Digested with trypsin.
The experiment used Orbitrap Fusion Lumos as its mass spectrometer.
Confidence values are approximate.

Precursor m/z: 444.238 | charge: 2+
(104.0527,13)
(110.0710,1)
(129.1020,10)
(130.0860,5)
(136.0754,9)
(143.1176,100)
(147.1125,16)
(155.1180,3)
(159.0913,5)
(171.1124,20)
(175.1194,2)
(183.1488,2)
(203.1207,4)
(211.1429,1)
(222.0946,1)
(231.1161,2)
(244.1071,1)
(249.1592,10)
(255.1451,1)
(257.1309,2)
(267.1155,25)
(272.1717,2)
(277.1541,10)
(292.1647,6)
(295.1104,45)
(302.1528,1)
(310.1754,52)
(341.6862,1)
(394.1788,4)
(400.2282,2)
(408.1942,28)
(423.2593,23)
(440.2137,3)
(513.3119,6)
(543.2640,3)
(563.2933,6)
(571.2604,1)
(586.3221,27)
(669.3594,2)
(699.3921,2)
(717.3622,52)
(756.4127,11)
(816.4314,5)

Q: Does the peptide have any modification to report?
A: No, nothing to report.

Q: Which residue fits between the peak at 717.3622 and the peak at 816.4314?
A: Taking the difference yields 99.0692, in agreement with valine (V), residue mass 99.0684.

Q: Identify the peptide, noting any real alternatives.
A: {"AVMYLYK": "high"}

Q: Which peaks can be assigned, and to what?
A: M immonium 104.0527, y1-H2O 129.1020, y1-NH3 130.0860, Y immonium 136.0754, a2 143.1176, y1 147.1125, b2 171.1124, int. VM-CO 203.1207, int. VM 231.1161, int. YL-CO 249.1592, int. MY-CO 267.1155, int. YL 277.1541, y2-H2O 292.1647, int. MY 295.1104, b3 302.1528, y2 310.1754, int. VMY 394.1788, int. MYL 408.1942, y3 423.2593, int. YLY 440.2137, int. MYLY 571.2604, y4 586.3221, y5 717.3622, y6 816.4314

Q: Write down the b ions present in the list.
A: b2 and b3.